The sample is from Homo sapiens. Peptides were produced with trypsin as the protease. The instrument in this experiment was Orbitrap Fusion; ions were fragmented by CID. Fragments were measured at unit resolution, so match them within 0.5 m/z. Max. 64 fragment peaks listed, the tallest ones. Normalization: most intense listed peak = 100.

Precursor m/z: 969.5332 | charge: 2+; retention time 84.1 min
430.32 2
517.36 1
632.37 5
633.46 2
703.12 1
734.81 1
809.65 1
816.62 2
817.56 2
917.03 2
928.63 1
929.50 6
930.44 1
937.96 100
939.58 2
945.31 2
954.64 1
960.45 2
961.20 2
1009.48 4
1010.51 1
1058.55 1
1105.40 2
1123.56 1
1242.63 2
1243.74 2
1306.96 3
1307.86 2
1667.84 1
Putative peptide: [TMT6plex]-SLSDALISLQM[Oxidation]VYPR
Chance of being right: 99%
Formula: C83[13C]4H145N20[15N]O26S | Intensity explained: 19% | Bond coverage: 3 of 14 | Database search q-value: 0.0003 | Source protein: Nck-associated protein 1 (NCKAP1, Q9Y2A7) | Stretches of unproven order: S1-L2, S3-D4, A5-I7, S8-R15
Assignments:
ion	m/z
b2	430.32
b4	632.37
b4 13C	633.46
b7	929.50
b7 13C	930.44
prec-H2O++	960.45
y8	1009.48
y8 13C	1010.51
y9-NH3	1105.40
y11	1306.96
y11 13C	1307.86